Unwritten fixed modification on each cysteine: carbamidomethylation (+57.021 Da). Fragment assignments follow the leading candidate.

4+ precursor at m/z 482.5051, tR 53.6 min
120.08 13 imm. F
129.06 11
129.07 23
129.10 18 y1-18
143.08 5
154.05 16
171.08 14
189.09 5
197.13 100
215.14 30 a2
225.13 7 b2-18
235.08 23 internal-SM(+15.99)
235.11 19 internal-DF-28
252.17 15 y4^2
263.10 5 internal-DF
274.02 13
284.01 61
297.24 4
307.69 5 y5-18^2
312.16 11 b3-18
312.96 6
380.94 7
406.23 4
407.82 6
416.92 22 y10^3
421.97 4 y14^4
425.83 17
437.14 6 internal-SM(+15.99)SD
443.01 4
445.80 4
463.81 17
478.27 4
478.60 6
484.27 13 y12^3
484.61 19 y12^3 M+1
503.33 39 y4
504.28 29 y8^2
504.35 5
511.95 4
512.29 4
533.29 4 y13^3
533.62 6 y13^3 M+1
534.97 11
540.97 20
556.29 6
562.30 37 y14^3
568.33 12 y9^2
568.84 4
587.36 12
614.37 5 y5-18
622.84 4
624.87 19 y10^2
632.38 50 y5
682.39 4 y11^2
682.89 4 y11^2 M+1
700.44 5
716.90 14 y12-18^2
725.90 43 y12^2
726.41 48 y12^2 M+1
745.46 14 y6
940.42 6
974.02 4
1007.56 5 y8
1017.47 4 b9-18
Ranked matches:
  EISM(+15.99)SDLKDFLESIRK [99%]
Modified residues: oxidation on M4
Calculated mass: 1925.9768 Da
Precursor mass error: +7.5 ppm

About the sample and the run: The sample was obtained from Homo sapiens. The peptides come from proteins digested with trypsin. Acquired with HCD fragmentation.